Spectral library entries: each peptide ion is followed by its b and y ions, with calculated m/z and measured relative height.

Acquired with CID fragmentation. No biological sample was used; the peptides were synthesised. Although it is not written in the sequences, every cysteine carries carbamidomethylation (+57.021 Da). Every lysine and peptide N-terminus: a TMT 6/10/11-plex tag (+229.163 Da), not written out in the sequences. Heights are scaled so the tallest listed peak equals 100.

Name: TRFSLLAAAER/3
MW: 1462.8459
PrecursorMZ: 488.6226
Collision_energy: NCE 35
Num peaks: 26
175.119 36 y(1)
223.622 2 y(4)++
244.163 19 b(2)++
304.162 5 y(2)
315.682 2 y(6)++
317.697 5 b(3)++
331.218 5 b(1)
361.213 14 b(4)++
375.199 19 y(3)
417.755 12 b(5)++
446.236 57 y(4)
474.297 76 b(6)++
509.816 64 b(7)++
517.273 81 y(5)
545.335 76 b(8)++
567.325 12 y(10)++
580.853 71 b(9)++
630.357 43 y(6)
645.374 100 b(10)++
743.441 10 y(7)
830.473 7 y(8)
834.503 5 b(5)
947.588 5 b(6)
977.541 5 y(9)
1018.625 5 b(7)
1089.662 2 b(8)

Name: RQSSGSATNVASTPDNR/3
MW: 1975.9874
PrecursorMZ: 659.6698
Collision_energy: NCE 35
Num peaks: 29
289.162 51 y(2)
386.271 1 b(1)
404.189 1 y(3)
416.727 2 b(6)++
452.246 3 b(7)++
501.242 13 y(4)
502.770 9 b(8)++
537.762 3 y(10)++
559.791 42 b(9)++
601.362 5 b(3)
602.289 7 y(5)
609.325 44 b(10)++
644.844 52 b(11)++
688.394 13 b(4)
689.321 29 y(6)
738.884 18 b(13)++
760.358 42 y(7)
796.369 2 y(16)++
832.447 1 b(6)
844.924 100 b(15)++
859.427 7 y(8)
901.945 6 b(16)++
903.485 4 b(7)
973.470 5 y(9)
1004.532 2 b(8)
1074.517 1 y(10)
1118.575 3 b(9)
1217.644 2 b(10)
1288.681 1 b(11)

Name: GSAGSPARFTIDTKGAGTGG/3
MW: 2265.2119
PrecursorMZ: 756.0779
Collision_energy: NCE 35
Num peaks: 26
374.224 1 b(2)
445.261 2 b(3)
457.256 4 b(8)++
502.282 2 b(4)
530.790 1 b(9)++
581.314 3 b(10)++
589.314 9 b(5)
637.856 3 b(11)++
686.367 4 b(6)
695.370 100 b(12)++
745.894 1 b(13)++
776.446 2 y(7)
839.460 3 y(15)++
877.494 45 y(8)
882.976 1 y(16)++
911.486 5 y(17)++
924.523 1 b(14)++
947.005 3 y(18)++
988.552 2 b(16)++
990.521 4 y(19)++
992.521 6 y(9)
1017.063 1 b(17)++
1105.605 2 y(10)
1206.653 1 y(11)
1353.721 3 y(12)
1389.732 3 b(12)

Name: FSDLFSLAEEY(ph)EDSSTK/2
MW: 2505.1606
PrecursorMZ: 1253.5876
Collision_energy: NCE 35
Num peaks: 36
376.276 22 y(1)
377.239 8 b(1)
464.271 10 b(2)
477.323 11 y(2)
564.355 9 y(3)
579.298 100 b(3)
634.268 6 y(8)++
651.387 93 y(4)
692.382 38 b(4)
698.790 1 y(9)++
734.308 5 y(10)++
766.414 26 y(5)
790.850 2 y(11)++
834.366 4 y(12)++
839.450 65 b(5)
895.457 21 y(6)
907.900 5 y(13)++
926.482 39 b(6)
964.442 8 y(14)++
1021.956 47 y(15)++
1039.566 44 b(7)
1110.603 60 b(8)
1138.487 41 y(7)
1239.646 24 b(9)
1267.529 13 y(8)
1368.688 33 b(10)
1396.572 2 y(9)
1467.609 63 y(10)
1580.693 28 y(11)
1611.718 10 b(11)
1667.725 50 y(12)
1740.761 8 b(12)
1814.793 25 y(13)
1855.788 46 b(13)
1927.878 50 y(14)
1942.820 4 b(14)

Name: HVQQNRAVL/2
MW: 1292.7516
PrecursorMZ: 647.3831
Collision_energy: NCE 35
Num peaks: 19
229.658 17 y(4)++
231.170 5 y(2)
361.711 2 b(4)++
367.229 34 b(1)
414.738 2 y(7)++
418.732 6 b(5)++
458.309 6 y(4)
466.298 42 b(2)
496.783 73 b(6)++
532.302 53 b(7)++
572.352 16 y(5)
581.836 100 b(8)++
594.356 22 b(3)
700.410 14 y(6)
722.415 14 b(4)
828.469 36 y(7)
836.458 9 b(5)
927.537 67 y(8)
1063.596 2 b(7)

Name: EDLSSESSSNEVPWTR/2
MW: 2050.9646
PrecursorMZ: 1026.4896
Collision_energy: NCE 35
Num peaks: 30
359.213 15 b(1)
462.246 3 y(3)
474.240 100 b(2)
559.299 97 y(4)
587.324 23 b(3)
646.299 5 y(11)++
658.367 61 y(5)
674.356 24 b(4)
733.331 4 y(13)++
761.388 14 b(5)
787.410 8 y(6)
890.430 47 b(6)
901.453 9 y(7)
977.462 21 b(7)
988.485 15 y(8)
1064.495 9 b(8)
1075.517 20 y(9)
1151.526 7 b(9)
1162.549 61 y(10)
1265.569 16 b(10)
1291.591 16 y(11)
1378.623 27 y(12)
1394.612 82 b(11)
1465.655 49 y(13)
1493.680 88 b(12)
1578.740 64 y(14)
1590.733 1 b(13)
1693.766 18 y(15)
1776.812 2 b(14)
1877.860 7 b(15)

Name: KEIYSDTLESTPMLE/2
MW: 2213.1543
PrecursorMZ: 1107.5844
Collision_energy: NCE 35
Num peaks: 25
489.238 56 y(4)
587.428 8 b(1)
590.285 8 y(5)
648.366 30 b(7)++
677.317 2 y(6)
704.908 34 b(8)++
716.471 10 b(2)
769.429 80 b(9)++
806.360 4 y(7)
812.945 58 b(10)++
829.555 12 b(3)
863.469 100 b(11)++
911.996 8 b(12)++
919.444 4 y(8)
977.516 88 b(13)++
992.618 18 b(4)
1020.492 16 y(9)
1034.058 72 b(14)++
1079.650 8 b(5)
1194.677 48 b(6)
1295.725 14 b(7)
1408.809 28 b(8)
1537.851 50 b(9)
1624.883 20 b(10)
1725.931 64 b(11)

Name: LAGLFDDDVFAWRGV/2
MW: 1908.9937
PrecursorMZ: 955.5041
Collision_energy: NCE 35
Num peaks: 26
343.254 16 b(1)
414.291 15 b(2)
471.313 24 b(3)
584.397 34 b(4)
588.325 6 y(5)
590.275 1 y(10)++
663.809 1 y(11)++
731.465 25 b(5)
735.394 11 y(6)
748.862 3 y(13)++
834.462 100 y(7)
846.492 95 b(6)
868.454 2 b(13)++
896.965 15 b(14)++
949.489 1 y(8)
961.519 19 b(7)
1064.516 89 y(9)
1076.546 56 b(8)
1175.615 14 b(9)
1179.543 32 y(10)
1322.683 16 b(10)
1326.611 19 y(11)
1439.695 4 y(12)
1496.717 14 y(13)
1567.754 19 y(14)
1735.901 1 b(13)